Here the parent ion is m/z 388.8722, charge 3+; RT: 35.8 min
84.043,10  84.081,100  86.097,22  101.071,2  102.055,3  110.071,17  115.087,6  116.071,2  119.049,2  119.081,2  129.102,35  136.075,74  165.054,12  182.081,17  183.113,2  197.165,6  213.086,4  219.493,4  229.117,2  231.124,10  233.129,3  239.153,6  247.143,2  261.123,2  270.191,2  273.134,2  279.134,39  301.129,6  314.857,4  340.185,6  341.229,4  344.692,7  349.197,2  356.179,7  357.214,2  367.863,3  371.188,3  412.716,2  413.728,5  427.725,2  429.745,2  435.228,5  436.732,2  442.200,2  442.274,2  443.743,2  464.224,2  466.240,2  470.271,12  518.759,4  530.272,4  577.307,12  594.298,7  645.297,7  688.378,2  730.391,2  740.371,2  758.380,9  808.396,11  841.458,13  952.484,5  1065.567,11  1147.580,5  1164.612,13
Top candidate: KLDTKHYPY (99%)
Calculated monoisotopic mass: 1163.5975 Da
Error: -2.3 ppm
Explained intensity: 56%
Bonds covered: 5 of 8
Source protein: Syntaxin-binding protein 1 (STXBP1, P61764)
Species: Homo sapiens
Precursor neutral mass: 1163.595 Da
Stretches of unproven order: L2-D3, T4-H6
Fragment assignments:
- 84.081: imm K-NH3
- 86.097: imm L/I
- 110.071: imm H
- 136.075: imm Y
- 182.081: y1
- 261.123: y2-H2O
- 279.134: y2
- 340.185: b3-NH3
- 357.214: b3
- 435.228: b7-NH3²⁺
- 442.200: y3
- 443.743: b7²⁺
- 518.759: y8²⁺
- 530.272: internal-TKHY
- 808.396: y6
- 1164.612: precursor

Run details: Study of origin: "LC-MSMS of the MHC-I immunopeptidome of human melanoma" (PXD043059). Sampled organism(s): Homo sapiens. Recorded for this sample: extract: MHC class I immunoprecipitated peptides. Prep note: protease digestion skipped. What were the spectra measured on? orbitrap.